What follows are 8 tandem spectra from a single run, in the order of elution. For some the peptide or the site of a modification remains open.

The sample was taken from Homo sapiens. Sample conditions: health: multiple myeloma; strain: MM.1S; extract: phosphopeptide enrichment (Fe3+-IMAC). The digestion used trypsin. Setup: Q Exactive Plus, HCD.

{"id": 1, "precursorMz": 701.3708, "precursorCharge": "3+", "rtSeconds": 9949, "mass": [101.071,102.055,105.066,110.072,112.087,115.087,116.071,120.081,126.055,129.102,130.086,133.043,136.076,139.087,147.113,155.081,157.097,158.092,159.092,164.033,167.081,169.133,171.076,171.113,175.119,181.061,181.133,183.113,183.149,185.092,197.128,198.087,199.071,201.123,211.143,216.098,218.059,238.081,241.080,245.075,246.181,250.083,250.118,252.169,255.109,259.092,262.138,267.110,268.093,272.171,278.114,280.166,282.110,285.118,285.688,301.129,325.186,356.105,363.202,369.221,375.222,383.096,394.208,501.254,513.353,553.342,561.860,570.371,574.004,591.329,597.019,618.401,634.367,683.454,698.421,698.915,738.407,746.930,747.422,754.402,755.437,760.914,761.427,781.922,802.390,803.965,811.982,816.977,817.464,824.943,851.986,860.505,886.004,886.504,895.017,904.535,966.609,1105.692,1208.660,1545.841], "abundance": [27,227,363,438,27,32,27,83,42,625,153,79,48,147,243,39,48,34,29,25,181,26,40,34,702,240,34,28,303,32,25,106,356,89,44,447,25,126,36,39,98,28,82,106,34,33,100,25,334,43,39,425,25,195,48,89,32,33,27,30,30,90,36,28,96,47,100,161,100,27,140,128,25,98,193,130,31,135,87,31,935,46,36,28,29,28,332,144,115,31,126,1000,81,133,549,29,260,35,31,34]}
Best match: SQS[Phospho]PINC[Carbamidomethyl]IRPSVLGPLKR [confident]
Monoisotopic mass: 2101.0867 Da
Marked peaks:
* 101.071 = imm. Q
* 112.087 = imm. R-NH3
* 133.043 = imm. C(cam)
* 155.081 = GP internal
* 157.097 = PS-CO internal
* 158.092 = y1-NH3+
* 167.081 = PS-H2O internal
* 171.113 = LG internal
* 175.119 = y1+
* 183.149 = PI-CO internal
* 185.092 = PS internal
* 198.087 = b2-H2O+
* 199.071 = b2-NH3+
* 211.143 = PI internal
* 216.098 = b2+
* 285.118 = b3-H3PO4+
* 285.688 = y5++
* 325.186 = PIN internal
* 383.096 = b3+
* 513.353 = y4+
* 553.342 = y5-NH3+
* 561.860 = y10++
* 570.371 = y5+
* 574.004 = y15+++
* 618.401 = y11++
* 683.454 = y6+
* 698.421 = y12++
* 746.930 = y13-NH3++
* 754.402 = PINC[Carbamidomethyl]IR internal
* 755.437 = y13++
* 811.982 = y14++
* 851.986 = y15-NH3++
* 860.505 = y15++
* 895.017 = y16-H3PO4++
* 966.609 = y9+
* 1105.692 = y10-NH3+

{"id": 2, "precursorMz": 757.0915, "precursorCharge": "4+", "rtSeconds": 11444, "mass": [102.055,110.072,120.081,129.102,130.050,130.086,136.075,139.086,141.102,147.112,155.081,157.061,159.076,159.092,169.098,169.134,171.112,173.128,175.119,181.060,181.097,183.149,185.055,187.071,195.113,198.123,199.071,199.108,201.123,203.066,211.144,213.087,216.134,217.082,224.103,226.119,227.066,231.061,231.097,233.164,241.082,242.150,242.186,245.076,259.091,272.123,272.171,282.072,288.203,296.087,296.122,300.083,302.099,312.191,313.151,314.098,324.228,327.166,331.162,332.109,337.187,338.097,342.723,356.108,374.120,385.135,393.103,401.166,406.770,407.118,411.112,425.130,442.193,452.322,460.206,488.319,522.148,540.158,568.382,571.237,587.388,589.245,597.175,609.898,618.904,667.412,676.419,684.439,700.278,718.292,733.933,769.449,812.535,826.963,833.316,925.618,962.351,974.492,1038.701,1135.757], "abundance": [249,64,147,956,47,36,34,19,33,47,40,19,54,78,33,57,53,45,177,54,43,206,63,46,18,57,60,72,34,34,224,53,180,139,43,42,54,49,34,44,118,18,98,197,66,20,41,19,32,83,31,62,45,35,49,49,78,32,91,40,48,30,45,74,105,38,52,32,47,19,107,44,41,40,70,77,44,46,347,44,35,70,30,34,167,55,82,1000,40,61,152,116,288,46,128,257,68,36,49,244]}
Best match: SKDEEEDEES[Phospho]DDADDTPILKPVSLLR [confident]
Monoisotopic mass: 3024.3336 Da
Marked peaks:
* 102.055 = imm. E
* 159.076 = DA-CO internal
* 173.128 = SL-CO internal
* 175.119 = y1+
* 183.149 = PI-CO internal
* 187.071 = DA internal
* 198.123 = b2-H2O+
* 199.071 = DT-H2O internal
* 199.108 = b2-NH3+
* 201.123 = SL internal
* 203.066 = DD-CO internal
* 211.144 = PI internal
* 216.134 = b2+
* 217.082 = DT internal
* 227.066 = DE-H2O internal
* 231.061 = DD internal
* 231.097 = EE-CO internal
* 241.082 = EE-H2O internal
* 242.186 = LK internal
* 245.076 = DE internal
* 259.091 = EE internal
* 288.203 = y2+
* 302.099 = DDA internal
* 312.191 = TPI internal
* 313.151 = b3-H2O+
* 314.098 = DDT-H2O internal
* 324.228 = PIL internal
* 331.162 = b3+
* 332.109 = DDT internal
* 342.723 = y6++
* 356.108 = DEE-H2O internal
* 374.120 = DEE internal
* 406.770 = y7++
* 442.193 = b4-H2O+
* 452.322 = PILK internal
* 460.206 = b4+
* 488.319 = y4+
* 568.382 = y10++
* 571.237 = b5-H2O+
* 587.388 = y5+
* 589.245 = b5+
* 609.898 = y11-H2O++
* 618.904 = y11++
* 667.412 = y6-NH3+
* 676.419 = y12++
* 684.439 = y6+
* 700.278 = b6-H2O+
* 718.292 = b6+
* 733.933 = y13++
* 769.449 = y14++
* 812.535 = y7+
* 826.963 = y15++
* 833.316 = b7+
* 925.618 = y8+
* 962.351 = b8+
* 1038.701 = y9+
* 1135.757 = y10+

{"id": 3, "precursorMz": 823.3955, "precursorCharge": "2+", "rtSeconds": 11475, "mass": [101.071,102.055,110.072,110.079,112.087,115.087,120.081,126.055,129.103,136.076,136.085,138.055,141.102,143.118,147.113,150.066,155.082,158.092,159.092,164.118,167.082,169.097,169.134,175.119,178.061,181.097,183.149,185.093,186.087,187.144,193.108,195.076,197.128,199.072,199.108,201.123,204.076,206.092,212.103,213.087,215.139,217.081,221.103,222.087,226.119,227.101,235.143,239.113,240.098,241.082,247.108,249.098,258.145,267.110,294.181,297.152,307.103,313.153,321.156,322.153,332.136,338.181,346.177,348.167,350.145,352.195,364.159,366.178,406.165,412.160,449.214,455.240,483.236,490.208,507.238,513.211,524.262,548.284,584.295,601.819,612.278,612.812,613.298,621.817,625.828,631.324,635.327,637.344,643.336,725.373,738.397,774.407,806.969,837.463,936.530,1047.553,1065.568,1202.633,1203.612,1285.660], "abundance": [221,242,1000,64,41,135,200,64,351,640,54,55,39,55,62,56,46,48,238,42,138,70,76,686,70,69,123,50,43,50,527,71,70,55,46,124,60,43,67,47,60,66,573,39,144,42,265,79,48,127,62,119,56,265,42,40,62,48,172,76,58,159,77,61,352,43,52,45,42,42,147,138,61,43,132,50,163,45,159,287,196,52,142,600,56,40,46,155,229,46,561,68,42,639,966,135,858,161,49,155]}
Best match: VYT[Phospho]HEVVTLWYR [confident]
Monoisotopic mass: 1644.7701 Da
Marked peaks:
* 102.055 = imm. E
* 110.072 = imm. H
* 112.087 = imm. R-NH3
* 136.076 = imm. Y
* 158.092 = y1-NH3+
* 159.092 = imm. W
* 175.119 = y1+
* 187.144 = TL-CO internal
* 197.128 = TL-H2O internal
* 201.123 = VT internal
* 215.139 = TL internal
* 235.143 = a2+
* 239.113 = HE-CO internal
* 249.098 = HE-H2O internal
* 267.110 = HE internal
* 321.156 = y2-NH3+
* 338.181 = y2+
* 346.177 = b3-H3PO4+
* 348.167 = HEV-H2O internal
* 366.178 = HEV internal
* 483.236 = b4-H3PO4+
* 507.238 = y3-NH3+
* 524.262 = y3+
* 601.819 = y9++
* 612.278 = b5-H3PO4+
* 637.344 = y4+
* 643.336 = y10-H3PO4++
* 738.397 = y5+
* 774.407 = prec-H3PO4++
* 837.463 = y6+
* 936.530 = y7+
* 1047.553 = y8-H2O+
* 1065.568 = y8+
* 1202.633 = y9+
* 1285.660 = y10-H3PO4+

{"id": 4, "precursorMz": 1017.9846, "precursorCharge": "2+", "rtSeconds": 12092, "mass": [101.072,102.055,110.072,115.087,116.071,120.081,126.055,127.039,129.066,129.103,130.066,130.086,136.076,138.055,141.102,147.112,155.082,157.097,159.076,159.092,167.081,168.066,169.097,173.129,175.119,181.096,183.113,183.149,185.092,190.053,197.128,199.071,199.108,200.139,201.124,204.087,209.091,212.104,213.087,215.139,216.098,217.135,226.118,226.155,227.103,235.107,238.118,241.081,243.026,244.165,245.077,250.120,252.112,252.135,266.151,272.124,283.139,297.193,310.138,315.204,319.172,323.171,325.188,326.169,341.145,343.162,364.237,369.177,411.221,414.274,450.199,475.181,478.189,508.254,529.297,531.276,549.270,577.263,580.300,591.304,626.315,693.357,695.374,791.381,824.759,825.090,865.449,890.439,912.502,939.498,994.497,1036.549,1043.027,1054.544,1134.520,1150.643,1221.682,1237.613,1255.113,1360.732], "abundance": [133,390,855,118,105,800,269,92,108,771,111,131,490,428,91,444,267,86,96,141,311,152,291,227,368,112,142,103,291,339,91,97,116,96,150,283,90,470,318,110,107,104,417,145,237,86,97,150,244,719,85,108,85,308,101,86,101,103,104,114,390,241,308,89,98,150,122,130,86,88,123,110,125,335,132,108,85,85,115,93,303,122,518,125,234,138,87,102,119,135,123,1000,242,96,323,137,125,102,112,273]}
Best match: AGVDYAPNLPPFPS[Phospho]PADVK [probable]
Monoisotopic mass: 2033.9500 Da
Marked peaks:
* 101.072 = a2+
* 120.081 = imm. F
* 129.066 = b2+
* 129.103 = y1-H2O+
* 130.086 = y1-NH3+
* 136.076 = imm. Y
* 147.112 = y1+
* 200.139 = a3+
* 272.124 = GVD internal
* 283.139 = APN internal
* 325.188 = PNL internal
* 343.162 = b4+
* 529.297 = y5+
* 549.270 = a6+
* 577.263 = b6+
* 695.374 = y7-H3PO4+
* 939.498 = y9-H3PO4+
* 1036.549 = y10-H3PO4+
* 1134.520 = y10+
* 1360.732 = y13-H3PO4+

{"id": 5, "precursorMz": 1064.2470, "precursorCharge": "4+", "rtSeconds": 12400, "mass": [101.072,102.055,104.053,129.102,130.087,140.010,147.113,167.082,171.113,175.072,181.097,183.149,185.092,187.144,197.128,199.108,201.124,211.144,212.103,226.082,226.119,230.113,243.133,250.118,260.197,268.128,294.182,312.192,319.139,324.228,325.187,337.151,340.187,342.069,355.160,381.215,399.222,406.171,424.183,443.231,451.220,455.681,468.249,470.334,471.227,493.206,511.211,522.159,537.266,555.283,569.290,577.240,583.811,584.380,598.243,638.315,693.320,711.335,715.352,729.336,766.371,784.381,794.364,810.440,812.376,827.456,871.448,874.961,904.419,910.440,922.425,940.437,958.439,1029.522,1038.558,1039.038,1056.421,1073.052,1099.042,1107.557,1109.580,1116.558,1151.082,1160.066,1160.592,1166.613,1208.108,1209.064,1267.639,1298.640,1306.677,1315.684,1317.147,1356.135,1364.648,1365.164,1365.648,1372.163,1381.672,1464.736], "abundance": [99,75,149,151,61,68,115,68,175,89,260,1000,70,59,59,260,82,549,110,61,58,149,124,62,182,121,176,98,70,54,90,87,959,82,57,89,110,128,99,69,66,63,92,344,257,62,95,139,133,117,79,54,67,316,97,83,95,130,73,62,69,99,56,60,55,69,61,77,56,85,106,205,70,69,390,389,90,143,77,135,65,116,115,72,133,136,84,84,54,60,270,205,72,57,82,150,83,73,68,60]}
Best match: SSS[Phospho]PTSSLTQPIEMPTLSSS[Phospho]PTEERPTVGPGQQDNPLLK [possible]; alternatively SSS[Phospho]PTSSLTQPIEMPTLSSSPT[Phospho]EERPTVGPGQQDNPLLK [unlikely]
The doubt is over which residue is modified.
Marked peaks (best match):
* 101.072 = imm. Q
* 102.055 = imm. E
* 104.053 = imm. M
* 129.102 = y1-H2O+
* 130.087 = y1-NH3+
* 147.113 = y1+
* 175.072 = b2+
* 187.144 = y3++
* 212.103 = GPG internal
* 260.197 = y2+
* 294.182 = PTL-H2O internal
* 312.192 = PTL internal
* 324.228 = PLL internal
* 325.187 = NPL internal
* 340.187 = PIE internal
* 342.069 = b3+
* 399.222 = PTLS internal
* 443.231 = MPTL internal
* 470.334 = y4+
* 471.227 = PIEM internal
* 522.159 = b5-H2O+
* 583.811 = y11++
* 584.380 = y5+
* 729.336 = b8-H3PO4+
* 810.440 = y15++
* 827.456 = y7+
* 874.961 = y16++
* 958.439 = b10-H3PO4+
* 1029.522 = y19-H2O++
* 1038.558 = y19++
* 1056.421 = b10+
* 1073.052 = y20-H3PO4++
* 1109.580 = y10+
* 1116.558 = y21-H3PO4++
* 1160.066 = y22-H3PO4++
* 1166.613 = y11+
* 1209.064 = y22++
* 1315.684 = y25-H3PO4++
* 1356.135 = y25-NH3++
* 1364.648 = y25++

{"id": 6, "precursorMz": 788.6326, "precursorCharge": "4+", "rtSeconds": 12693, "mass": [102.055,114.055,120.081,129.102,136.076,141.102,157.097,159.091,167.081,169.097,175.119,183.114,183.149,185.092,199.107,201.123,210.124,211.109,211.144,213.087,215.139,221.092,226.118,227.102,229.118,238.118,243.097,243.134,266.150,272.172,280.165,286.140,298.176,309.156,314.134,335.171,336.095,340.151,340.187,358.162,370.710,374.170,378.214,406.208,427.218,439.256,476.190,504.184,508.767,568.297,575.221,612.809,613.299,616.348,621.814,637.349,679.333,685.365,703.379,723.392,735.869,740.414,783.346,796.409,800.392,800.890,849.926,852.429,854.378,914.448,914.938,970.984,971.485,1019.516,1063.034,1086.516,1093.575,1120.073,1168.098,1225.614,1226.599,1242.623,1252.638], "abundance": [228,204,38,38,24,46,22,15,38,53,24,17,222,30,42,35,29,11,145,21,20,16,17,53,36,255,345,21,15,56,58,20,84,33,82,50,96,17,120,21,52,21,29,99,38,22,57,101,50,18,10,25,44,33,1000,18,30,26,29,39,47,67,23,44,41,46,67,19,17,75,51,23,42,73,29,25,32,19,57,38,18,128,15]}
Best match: [Acetyl]-AEAPAS[Phospho]PAPLSPLEVELDPEFEPQSRPR [confident]
Monoisotopic mass: 3150.4911 Da
Marked peaks:
* 102.055 = imm. E
* 114.055 = b1+
* 120.081 = imm. F
* 141.102 = AP-CO internal
* 157.097 = SP-CO internal
* 167.081 = SP-H2O internal
* 169.097 = AP internal
* 175.119 = y1+
* 183.114 = LS-H2O internal
* 183.149 = PL-CO internal
* 185.092 = SP internal
* 199.107 = PE-CO internal
* 201.123 = LS internal
* 211.109 = EV-H2O internal
* 211.144 = PL internal
* 213.087 = DP internal
* 215.139 = LE-CO internal
* 226.118 = PQ internal
* 227.102 = PE internal
* 229.118 = EV internal
* 243.097 = b2+
* 243.134 = LE internal
* 266.150 = PAP internal
* 272.172 = y2+
* 280.165 = PLS-H2O internal
* 286.140 = a3+
* 298.176 = PLS internal
* 314.134 = b3+
* 336.095 = PAS[Phospho] internal
* 340.151 = EVE-H2O internal
* 340.187 = PLE internal
* 358.162 = EVE internal
* 370.710 = y6++
* 374.170 = PEF internal
* 427.218 = SPLE internal
* 439.256 = PLEV internal
* 504.184 = PAS[Phospho]PA internal
* 508.767 = y8++
* 568.297 = PLEVE internal
* 612.809 = y10-H2O++
* 613.299 = y10-NH3++
* 621.814 = y10++
* 679.333 = y11++
* 723.392 = y6-NH3+
* 735.869 = y12++
* 740.414 = y6+
* 800.392 = y13++
* 800.890 = y13++ M+1
* 849.926 = y14++
* 852.429 = y7-NH3+
* 914.448 = y15++
* 970.984 = y16++
* 971.485 = y16++ M+1
* 1019.516 = y17++
* 1063.034 = y18++
* 1168.098 = y20++
* 1242.623 = y10+

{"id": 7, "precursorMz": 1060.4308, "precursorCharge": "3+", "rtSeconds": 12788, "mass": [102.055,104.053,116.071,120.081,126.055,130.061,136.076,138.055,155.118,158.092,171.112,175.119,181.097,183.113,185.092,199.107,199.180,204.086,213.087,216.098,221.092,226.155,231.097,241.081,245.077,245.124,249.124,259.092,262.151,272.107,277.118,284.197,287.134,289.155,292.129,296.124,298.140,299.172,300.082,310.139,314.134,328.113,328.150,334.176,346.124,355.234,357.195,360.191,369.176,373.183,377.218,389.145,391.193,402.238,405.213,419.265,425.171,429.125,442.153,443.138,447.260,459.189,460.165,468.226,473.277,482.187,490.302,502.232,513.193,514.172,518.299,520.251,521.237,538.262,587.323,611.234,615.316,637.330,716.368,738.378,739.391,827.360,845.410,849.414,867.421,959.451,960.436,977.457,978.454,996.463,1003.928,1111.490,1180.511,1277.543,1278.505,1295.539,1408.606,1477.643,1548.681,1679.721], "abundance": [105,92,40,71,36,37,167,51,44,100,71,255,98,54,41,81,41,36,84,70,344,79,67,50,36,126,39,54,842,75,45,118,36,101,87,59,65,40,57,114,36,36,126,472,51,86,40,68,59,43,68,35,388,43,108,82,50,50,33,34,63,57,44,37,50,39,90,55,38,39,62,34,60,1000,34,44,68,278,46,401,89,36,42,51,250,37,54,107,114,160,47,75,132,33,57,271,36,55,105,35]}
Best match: YGLLANTEDPTEMAS[Phospho]LDS[Phospho]DEETVFESR [probable]; alternatively YGLLANTEDPT[Phospho]EMASLDS[Phospho]DEETVFESR [unlikely]
The doubt is over which residue is modified.
Monoisotopic mass: 3178.2615 Da
Marked peaks (best match):
* 102.055 = imm. E
* 104.053 = imm. M
* 120.081 = imm. F
* 136.076 = imm. Y
* 158.092 = y1-NH3+
* 171.112 = GL internal
* 175.119 = y1+
* 181.097 = PT-H2O internal
* 185.092 = DP-CO internal
* 199.107 = PT internal
* 213.087 = DP internal
* 216.098 = NT internal
* 221.092 = b2+
* 231.097 = TE internal
* 241.081 = EE-H2O internal
* 245.077 = ED internal
* 245.124 = y2-NH3+
* 249.124 = FE-CO internal
* 259.092 = EE internal
* 262.151 = y2+
* 277.118 = FE internal
* 284.197 = GLL internal
* 287.134 = ANT internal
* 296.124 = DPT-H2O internal
* 299.172 = LAN internal
* 310.139 = PTE-H2O internal
* 314.134 = DPT internal
* 328.113 = TED-H2O internal
* 328.150 = PTE internal
* 334.176 = b3+
* 346.124 = TED internal
* 355.234 = GLLA internal
* 373.183 = y3-H2O+
* 391.193 = y3+
* 419.265 = a4+
* 447.260 = b4+
* 459.189 = PTEM internal
* 460.165 = NTED internal
* 490.302 = a5+
* 518.299 = b5+
* 520.251 = y4-H2O+
* 521.237 = y4-NH3+
* 538.262 = y4+
* 615.316 = b6-NH3+
* 637.330 = y5+
* 716.368 = b7-NH3+
* 738.378 = y6+
* 845.410 = b8-NH3+
* 849.414 = y7-H2O+
* 867.421 = y7+
* 959.451 = b9-H2O+
* 960.436 = b9-NH3+
* 977.457 = b9+
* 978.454 = y8-H2O+
* 996.463 = y8+
* 1111.490 = y9+
* 1180.511 = y10-H3PO4+
* 1295.539 = y11-H3PO4+

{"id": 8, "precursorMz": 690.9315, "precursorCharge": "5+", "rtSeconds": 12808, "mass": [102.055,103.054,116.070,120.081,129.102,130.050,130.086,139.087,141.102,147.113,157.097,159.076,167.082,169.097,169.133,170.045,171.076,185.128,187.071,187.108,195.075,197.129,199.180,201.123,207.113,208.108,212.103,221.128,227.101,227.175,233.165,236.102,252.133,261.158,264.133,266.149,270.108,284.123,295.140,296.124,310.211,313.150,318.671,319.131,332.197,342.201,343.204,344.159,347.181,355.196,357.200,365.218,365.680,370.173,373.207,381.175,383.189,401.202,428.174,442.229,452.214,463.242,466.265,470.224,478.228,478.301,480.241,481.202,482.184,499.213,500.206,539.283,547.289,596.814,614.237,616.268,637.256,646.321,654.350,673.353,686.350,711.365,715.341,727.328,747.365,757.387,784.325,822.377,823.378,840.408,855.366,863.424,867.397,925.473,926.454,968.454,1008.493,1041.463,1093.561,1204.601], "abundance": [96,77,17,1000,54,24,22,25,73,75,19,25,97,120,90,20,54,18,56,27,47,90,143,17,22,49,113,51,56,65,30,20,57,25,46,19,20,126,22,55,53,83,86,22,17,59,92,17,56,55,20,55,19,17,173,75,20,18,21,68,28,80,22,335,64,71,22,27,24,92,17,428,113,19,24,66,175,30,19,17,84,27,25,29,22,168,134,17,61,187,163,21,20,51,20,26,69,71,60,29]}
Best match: ILDPNTGEPAPVLSS[Phospho]PPPADVSTFLAFPS[Phospho]PEK [possible]; alternatively ILDPNTGEPAPVLS[Phospho]SPPPADVSTFLAFPS[Phospho]PEK [unlikely]; alternatively ILDPNTGEPAPVLSSPPPADVS[Phospho]TFLAFPS[Phospho]PEK [unlikely]
The doubt is over which residue is modified.
Marked peaks (best match):
* 102.055 = imm. E
* 120.081 = imm. F
* 129.102 = y1-H2O+
* 130.086 = y1-NH3+
* 141.102 = PA-CO internal
* 147.113 = y1+
* 159.076 = TG internal
* 169.097 = PA internal
* 169.133 = PV-CO internal
* 185.128 = LA internal
* 187.071 = GE internal
* 187.108 = y3++
* 197.129 = PV internal
* 199.180 = a2+
* 201.123 = LS internal
* 212.103 = PN internal
* 227.101 = EP internal
* 227.175 = b2+
* 233.165 = FL-CO internal
* 261.158 = FL internal
* 266.149 = PAP internal
* 284.123 = GEP internal
* 295.140 = PNT-H2O internal
* 310.211 = PVL internal
* 313.150 = PNT internal
* 319.131 = y5++
* 332.197 = FLA internal
* 342.201 = b3+
* 355.196 = y3-H2O+
* 365.218 = PAPV internal
* 370.173 = PNTG internal
* 373.207 = y3+
* 381.175 = PPAD internal
* 383.189 = PADV internal
* 428.174 = DPNT internal
* 442.229 = y4-H3PO4+
* 470.224 = PADVS internal
* 478.228 = PPPAD internal
* 478.301 = PAPVL internal
* 480.241 = PPADV internal
* 499.213 = PNTGE internal
* 539.283 = y5-H3PO4+
* 637.256 = y5+
* 654.350 = b6+
* 686.350 = y6-H3PO4+
* 711.365 = b7+
* 757.387 = y7-H3PO4+
* 784.325 = y6+
* 823.378 = b8-NH3+
* 840.408 = b8+
* 855.366 = y7+
* 968.454 = y8+
* 1008.493 = b10+